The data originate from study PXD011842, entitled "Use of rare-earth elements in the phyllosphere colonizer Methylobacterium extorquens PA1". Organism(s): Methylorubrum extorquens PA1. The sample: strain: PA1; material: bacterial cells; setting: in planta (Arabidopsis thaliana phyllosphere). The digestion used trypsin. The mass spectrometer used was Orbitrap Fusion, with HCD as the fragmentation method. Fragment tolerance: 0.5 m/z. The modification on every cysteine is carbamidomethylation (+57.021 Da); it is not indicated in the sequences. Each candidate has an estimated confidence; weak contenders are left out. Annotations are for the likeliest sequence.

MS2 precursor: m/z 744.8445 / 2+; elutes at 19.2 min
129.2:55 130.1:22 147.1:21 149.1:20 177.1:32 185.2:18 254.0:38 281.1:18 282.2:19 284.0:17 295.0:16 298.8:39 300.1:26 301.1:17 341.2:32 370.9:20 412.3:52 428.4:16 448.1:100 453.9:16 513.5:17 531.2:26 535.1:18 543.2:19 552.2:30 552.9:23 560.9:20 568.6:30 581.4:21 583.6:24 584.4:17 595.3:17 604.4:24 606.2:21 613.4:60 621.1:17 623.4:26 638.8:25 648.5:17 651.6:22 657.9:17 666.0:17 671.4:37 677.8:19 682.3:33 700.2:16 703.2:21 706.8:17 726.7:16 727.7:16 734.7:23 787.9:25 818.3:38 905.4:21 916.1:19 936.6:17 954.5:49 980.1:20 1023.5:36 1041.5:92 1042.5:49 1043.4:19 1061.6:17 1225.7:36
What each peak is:
y(2) +SA: 177.1
y(5) +PSS: 448.1
y(6) +S: 535.1
y(9) +PAD: 818.3
y(10) +S: 905.4
b(4): 412.3
b(5) +T: 513.5
b(7) +AS: 671.4
b(10) +PAD: 954.5
b(11) +S: 1041.5
b(13) +PS: 1225.7
b(13)(2+): 613.4
b(10)-H2O: 936.6
b(11)-H2O: 1023.5
b(11) 13C: 1042.5
Candidates: {"KAPDTASPADSPSSSA": "99%"}
Calculated monoisotopic mass: 1487.6740 Da
Mass error: +0.3 ppm
Matched intensity: 38%
Cleavages seen: 8 of 15